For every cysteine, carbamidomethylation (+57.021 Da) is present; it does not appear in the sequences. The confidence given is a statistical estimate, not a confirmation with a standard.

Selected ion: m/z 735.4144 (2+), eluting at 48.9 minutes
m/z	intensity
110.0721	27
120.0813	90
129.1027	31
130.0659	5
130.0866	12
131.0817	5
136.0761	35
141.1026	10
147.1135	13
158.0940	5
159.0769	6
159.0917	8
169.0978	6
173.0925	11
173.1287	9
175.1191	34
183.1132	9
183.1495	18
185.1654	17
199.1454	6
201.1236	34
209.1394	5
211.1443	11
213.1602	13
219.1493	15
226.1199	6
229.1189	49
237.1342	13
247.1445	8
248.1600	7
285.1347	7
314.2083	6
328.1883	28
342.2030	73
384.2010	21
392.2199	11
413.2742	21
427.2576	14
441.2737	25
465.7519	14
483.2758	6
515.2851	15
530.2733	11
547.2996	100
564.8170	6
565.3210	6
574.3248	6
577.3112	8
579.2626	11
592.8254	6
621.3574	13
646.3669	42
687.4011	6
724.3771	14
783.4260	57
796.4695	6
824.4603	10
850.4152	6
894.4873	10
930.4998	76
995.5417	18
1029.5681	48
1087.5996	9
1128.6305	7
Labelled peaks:
175.12,y1 +R
547.30,y4 +PFQ
646.37,y5 +V
783.43,y6 +H
392.22,y6^2
930.50,y7 +F
465.75,y7^2
1029.57,y8 +V
515.29,y8^2
1128.63,y9 +V
564.82,y9^2
621.36,y10^2 +L
229.12,b2 +ID
342.20,b3 +L
441.27,b4 +V
687.40,b6 +VF
824.46,b7 +H
158.09,y1-NH3
530.27,y4-NH3
201.12,a2
314.21,a3
413.27,a4
796.47,a7
185.17,internal-LV-CO
199.15,internal-VV
209.14,internal-HV-CO
213.16,internal-LV
219.15,internal-VF-CO
237.13,internal-HV
247.14,internal-VF
285.13,internal-FH
328.19,internal-DLV
384.20,internal-VFH
427.26,internal-DLVV
483.28,internal-VVFH
110.07,imm H
120.08,imm F
565.32,y9^2 M+1
Top hit: IDLVVFHVPFQR (high)
Precursor mass error: -3.3 ppm
Explained intensity: 76%
Cleavages seen: 8 of 11
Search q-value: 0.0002
Protein match: Uncharacterized protein (LOC106570873, A0ABM3CXL7)
Position in protein: 1003-1014
Neutral mass: 1468.814 Da
Residues whose order the peaks leave open: I1-D2, P9-Q11

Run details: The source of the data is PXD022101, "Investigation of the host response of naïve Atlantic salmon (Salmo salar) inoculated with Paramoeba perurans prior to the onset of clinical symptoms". The sample derives from Salmo salar. The digest was prepared with trypsin. Which instrument and fragmentation? Q Exactive and HCD.